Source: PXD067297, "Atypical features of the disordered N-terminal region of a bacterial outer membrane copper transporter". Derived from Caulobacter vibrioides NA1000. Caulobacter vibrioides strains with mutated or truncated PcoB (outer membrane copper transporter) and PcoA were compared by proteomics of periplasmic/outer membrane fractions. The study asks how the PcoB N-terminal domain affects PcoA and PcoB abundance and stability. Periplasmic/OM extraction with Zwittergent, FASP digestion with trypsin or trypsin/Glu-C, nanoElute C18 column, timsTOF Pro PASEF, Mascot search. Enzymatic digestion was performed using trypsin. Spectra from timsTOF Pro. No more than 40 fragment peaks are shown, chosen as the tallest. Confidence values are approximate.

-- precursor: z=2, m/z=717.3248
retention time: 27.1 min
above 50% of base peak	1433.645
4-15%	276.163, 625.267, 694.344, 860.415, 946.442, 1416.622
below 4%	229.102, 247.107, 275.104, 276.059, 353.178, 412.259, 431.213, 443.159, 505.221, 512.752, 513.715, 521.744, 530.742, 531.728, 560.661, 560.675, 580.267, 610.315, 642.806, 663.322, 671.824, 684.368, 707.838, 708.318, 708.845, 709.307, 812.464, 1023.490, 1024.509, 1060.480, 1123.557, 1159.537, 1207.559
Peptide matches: unknown